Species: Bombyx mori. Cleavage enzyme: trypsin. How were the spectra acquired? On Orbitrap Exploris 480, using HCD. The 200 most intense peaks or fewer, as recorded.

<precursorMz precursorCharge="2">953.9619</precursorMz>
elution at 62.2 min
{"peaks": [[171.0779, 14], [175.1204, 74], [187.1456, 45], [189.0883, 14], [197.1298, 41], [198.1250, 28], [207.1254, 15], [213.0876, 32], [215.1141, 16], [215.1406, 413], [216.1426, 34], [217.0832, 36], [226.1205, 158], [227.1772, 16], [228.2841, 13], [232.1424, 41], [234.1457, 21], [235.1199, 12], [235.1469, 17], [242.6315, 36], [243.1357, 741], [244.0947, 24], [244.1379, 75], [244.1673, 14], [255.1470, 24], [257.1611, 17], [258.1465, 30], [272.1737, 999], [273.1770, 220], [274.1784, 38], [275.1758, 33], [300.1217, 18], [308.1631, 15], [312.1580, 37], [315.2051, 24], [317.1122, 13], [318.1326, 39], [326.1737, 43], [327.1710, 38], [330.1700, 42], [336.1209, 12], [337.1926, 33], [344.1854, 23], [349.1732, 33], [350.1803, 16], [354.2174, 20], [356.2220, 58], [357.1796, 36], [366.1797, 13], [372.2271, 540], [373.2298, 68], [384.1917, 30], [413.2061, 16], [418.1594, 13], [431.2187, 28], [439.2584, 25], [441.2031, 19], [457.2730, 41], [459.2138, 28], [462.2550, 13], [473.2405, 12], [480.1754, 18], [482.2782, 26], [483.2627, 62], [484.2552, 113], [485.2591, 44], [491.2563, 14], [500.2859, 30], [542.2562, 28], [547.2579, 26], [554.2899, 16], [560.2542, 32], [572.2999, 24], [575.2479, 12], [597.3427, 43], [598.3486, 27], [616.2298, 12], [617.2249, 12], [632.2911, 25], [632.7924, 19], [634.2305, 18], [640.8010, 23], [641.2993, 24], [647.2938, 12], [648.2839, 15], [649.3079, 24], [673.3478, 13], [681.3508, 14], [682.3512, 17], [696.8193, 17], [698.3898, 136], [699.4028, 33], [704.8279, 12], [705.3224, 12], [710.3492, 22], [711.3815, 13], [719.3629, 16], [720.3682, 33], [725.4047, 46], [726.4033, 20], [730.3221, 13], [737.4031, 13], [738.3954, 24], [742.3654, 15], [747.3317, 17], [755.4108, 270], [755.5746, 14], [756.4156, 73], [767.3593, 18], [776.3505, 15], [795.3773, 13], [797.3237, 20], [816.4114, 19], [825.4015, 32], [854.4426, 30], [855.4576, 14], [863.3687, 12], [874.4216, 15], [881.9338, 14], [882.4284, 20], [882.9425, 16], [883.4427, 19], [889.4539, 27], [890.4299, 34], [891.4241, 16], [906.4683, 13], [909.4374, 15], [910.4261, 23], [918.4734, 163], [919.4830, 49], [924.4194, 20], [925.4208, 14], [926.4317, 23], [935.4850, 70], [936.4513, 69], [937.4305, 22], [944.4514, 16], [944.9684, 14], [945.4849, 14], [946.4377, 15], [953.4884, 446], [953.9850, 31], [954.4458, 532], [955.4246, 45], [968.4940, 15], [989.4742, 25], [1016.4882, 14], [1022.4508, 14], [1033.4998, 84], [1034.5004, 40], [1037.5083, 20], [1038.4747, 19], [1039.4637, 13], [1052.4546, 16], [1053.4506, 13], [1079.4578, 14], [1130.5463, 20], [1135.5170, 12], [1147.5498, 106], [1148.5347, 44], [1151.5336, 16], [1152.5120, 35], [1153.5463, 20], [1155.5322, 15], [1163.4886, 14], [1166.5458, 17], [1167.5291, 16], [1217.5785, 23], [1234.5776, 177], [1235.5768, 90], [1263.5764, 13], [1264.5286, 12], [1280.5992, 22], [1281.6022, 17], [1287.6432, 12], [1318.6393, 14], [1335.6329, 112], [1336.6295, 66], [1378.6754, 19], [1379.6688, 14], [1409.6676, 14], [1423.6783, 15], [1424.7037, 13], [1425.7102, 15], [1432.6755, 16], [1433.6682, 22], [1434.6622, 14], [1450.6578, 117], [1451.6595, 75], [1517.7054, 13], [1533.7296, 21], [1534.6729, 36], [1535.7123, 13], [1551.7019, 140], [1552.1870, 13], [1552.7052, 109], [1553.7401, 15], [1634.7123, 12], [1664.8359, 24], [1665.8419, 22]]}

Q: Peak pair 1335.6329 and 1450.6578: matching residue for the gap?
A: The match is aspartate (D): gap 115.0249, residue mass 115.0269.

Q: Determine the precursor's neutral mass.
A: The value is 1905.909 Da, the product of (m/z − 1.00728) and 2.

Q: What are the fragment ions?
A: 275.1758 (y2+ +QK), 372.2271 (y3+ +P), 500.2859 (y4+ +Q), 698.3898 (y6+ +PT), 755.4108 (y7+ +G), 918.4734 (y8+ +Y), 1033.4998 (y9+ +D), 1147.5498 (y10+ +N), 1234.5776 (y11+ +S), 1335.6329 (y12+ +T), 1450.6578 (y13+ +D), 1551.7019 (y14+ +T), 776.3505 (y14++), 243.1357 (b2+ +LE), 356.2220 (b3+ +I), 457.2730 (b4+ +T), 572.2999 (b5+ +D), 673.3478 (b6+ +T), 874.4216 (b8+ +SN), 1152.5120 (b10+ +DY), 1535.7123 (b14+), 257.1611 (y2-H2O+), 258.1465 (y2-NH3+), 354.2174 (y3-H2O+), 482.2782 (y4-H2O+), 483.2627 (y4-NH3+), 737.4031 (y7-H2O+), 738.3954 (y7-NH3+), 1016.4882 (y9-NH3+), 1534.6729 (y14-NH3+), 767.3593 (y14-H2O++), 439.2584 (b4-H2O+), 554.2899 (b5-H2O+), 742.3654 (b7-H2O+), 1517.7054 (b14-H2O+), 215.1406 (a2+), 944.9684 (prec-H2O++), 171.0779 (internal TS-H2O), 189.0883 (internal TS), 198.1250 (internal QP-CO), 217.0832 (internal TD), 226.1205 (internal QP), 300.1217 (internal TDT-H2O), 312.1580 (internal ITD-H2O), 317.1122 (internal SND), 318.1326 (internal TDT), 326.1737 (internal EIT-H2O), 327.1710 (internal PTQ), 330.1700 (internal ITD), 336.1209 (internal DYG), 344.1854 (internal EIT), 384.1917 (internal GPTQ), 418.1594 (internal DTSN), 431.2187 (internal ITDT), 459.2138 (internal EITD), 480.1754 (internal SNDY), 216.1426 (a2+ isotope), 244.1379 (b2+ isotope), 373.2298 (y3+ isotope), 756.4156 (y7+ isotope), 919.4830 (y8+ isotope), 1034.5004 (y9+ isotope), 1235.5768 (y11+ isotope), 1336.6295 (y12+ isotope), 1451.6595 (y13+ isotope), 1552.7052 (y14+ isotope)

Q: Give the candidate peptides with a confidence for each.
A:
* LEITDTSNDYGPTQPQK (prob. 0.99)